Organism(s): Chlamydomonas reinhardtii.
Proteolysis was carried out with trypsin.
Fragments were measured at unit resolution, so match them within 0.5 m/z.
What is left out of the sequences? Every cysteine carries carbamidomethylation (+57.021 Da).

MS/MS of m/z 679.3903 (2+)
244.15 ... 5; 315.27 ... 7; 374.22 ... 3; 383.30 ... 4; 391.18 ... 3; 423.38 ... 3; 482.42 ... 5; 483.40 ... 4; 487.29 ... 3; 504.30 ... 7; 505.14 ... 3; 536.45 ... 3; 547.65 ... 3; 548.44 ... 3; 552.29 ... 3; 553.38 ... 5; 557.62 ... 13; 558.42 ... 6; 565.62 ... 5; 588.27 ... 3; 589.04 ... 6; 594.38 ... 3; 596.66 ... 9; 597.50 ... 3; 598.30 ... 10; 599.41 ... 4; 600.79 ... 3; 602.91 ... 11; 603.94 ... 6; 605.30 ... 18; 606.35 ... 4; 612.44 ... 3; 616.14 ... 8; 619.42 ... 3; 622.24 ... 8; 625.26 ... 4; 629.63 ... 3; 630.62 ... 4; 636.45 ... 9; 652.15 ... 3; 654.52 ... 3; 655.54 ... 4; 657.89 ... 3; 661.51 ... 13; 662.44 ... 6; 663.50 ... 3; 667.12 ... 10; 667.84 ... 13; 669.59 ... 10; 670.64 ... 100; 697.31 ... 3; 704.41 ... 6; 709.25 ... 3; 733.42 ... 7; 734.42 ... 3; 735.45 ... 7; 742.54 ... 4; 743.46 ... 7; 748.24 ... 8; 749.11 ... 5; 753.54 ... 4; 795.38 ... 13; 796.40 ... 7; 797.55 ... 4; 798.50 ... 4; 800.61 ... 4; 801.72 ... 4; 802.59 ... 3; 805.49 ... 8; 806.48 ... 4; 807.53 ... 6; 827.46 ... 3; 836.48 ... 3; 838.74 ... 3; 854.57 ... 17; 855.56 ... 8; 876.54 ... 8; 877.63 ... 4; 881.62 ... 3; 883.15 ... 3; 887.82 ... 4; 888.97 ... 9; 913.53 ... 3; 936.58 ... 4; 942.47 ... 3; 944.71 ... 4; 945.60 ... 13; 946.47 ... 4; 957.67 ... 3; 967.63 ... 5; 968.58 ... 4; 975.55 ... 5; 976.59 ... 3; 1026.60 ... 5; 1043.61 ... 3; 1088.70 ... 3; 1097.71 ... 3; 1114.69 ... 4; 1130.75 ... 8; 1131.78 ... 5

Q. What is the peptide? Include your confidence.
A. QVYLGQAGLLAPK - 99%

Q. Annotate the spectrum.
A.
| m/z | ion |
|---|---|
| 670.64 | precursor-H2O²⁺ |
| 854.57 | y9 |
| 661.51 | a6 |
| 598.30 | y6 |
| 669.59 | y7 |
| 1130.75 | y11 |
| 855.56 | y9 iso1 |
| 504.30 | b4 |
| 315.27 | y3 |
| 743.46 | b7-NH3 |
| 1131.78 | y11 iso1 |
| 244.15 | y2 |
| 967.63 | y10 |
| 1026.60 | b10-NH3 |
| 1114.69 | b11 |
| 599.41 | y6 iso1 |
| 742.54 | b7-H2O |
| 968.58 | y10 iso1 |
| 391.18 | b3 |
| 1043.61 | b10 |
| 913.53 | b9-NH3 |
| 487.29 | b4-NH3 |
| 1097.71 | b11-NH3 |
| 374.22 | b3-NH3 |
| 505.14 | b4 iso1 |

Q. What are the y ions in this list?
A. y2, y3, y6, y7, y9, y10 and y11.

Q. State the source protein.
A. 3-hydroxyisobutyrate dehydrogenase (CHLRE_14g630859v5, A0A2K3CYQ5), residues 143 to 155.